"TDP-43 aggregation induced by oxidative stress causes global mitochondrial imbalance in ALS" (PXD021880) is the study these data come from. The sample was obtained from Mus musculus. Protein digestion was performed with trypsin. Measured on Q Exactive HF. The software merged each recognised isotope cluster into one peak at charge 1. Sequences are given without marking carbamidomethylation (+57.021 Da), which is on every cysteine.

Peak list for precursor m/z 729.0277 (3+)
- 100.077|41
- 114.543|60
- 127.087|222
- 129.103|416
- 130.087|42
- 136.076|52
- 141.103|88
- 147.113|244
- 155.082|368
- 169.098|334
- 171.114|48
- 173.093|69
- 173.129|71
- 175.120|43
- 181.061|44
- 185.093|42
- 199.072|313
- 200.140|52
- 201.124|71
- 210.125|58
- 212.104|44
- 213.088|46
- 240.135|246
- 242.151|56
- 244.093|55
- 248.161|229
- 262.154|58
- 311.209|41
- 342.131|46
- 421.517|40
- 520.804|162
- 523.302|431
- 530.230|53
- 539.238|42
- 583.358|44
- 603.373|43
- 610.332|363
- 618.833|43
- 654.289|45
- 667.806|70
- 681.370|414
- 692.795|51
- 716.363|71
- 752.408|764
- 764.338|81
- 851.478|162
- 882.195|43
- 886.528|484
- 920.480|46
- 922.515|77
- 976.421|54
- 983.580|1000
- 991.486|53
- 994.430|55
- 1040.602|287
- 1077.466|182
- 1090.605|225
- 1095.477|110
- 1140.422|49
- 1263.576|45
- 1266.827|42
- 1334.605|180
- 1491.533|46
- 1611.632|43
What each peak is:
y8 752.408
y5 523.302
y7 681.370
y6 610.332
int(PAA) 240.135
y12 1090.605
b8-H2O 1077.466
b11 1334.605
y9 851.478
b8 1095.477
b5 764.338
y10 922.515
b11^2+ 667.806
y5^2+ 262.154
int(AAV) 242.151
b7 994.430
b7-H2O 976.421
Y immonium 136.076
b10 1263.576
y1 175.120
b8-H2O^2+ 539.238
Match: RYWEEETTPAAVAASPGPPR
P(correct): 99%
Modifications: none | Chemical formula: C97H145N27O31 | Calculated monoisotopic mass: 2184.0600 Da | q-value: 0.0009